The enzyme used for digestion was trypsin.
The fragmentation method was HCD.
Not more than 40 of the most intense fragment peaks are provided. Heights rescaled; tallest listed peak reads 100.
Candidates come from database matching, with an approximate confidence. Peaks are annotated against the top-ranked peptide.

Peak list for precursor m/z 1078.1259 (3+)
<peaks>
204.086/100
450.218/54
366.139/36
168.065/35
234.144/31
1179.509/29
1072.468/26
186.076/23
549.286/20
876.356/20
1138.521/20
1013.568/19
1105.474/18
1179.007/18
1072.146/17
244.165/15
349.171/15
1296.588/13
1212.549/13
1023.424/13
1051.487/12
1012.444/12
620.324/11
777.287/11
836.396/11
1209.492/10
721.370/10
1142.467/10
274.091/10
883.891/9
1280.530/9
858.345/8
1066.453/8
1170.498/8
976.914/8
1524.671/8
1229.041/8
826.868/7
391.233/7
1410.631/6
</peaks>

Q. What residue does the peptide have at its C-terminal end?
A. Lysine, i.e. K.

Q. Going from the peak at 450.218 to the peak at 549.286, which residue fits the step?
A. The interval measures 99.068 and matches valine (V), residue mass 99.068.

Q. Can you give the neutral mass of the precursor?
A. The calculation (m/z − 1.00728) × 3 returns 3231.356 Da.

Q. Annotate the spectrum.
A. y2 +SK 234.144; y3 +D 349.171; y4 +T 450.218; y5 +V 549.286; y6 +A 620.324; y7 +T 721.370; y8 +D 836.396; y10 +SQ 1051.487; y11 +S 1138.521; y13 +GT 1296.588; y14 +N 1410.631; y15 +N 1524.671; y16++ +Q 826.868; y17++ +N 883.891; y19++ +DA 976.914; y20++ +A 1012.444; y22++ +GE 1105.474; y23++ +F 1179.007; b7 777.287; b8 +V 876.356; b9 +F 1023.424; b11 +GE 1209.492; b12 +A 1280.530; y23-NH3++ 1170.498; b8-H2O 858.345; y23++ M+1 1179.509

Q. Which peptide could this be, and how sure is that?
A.
1. TTSEDNEVFGEADANQNNGTSSQDTAVTDSK, probability 0.99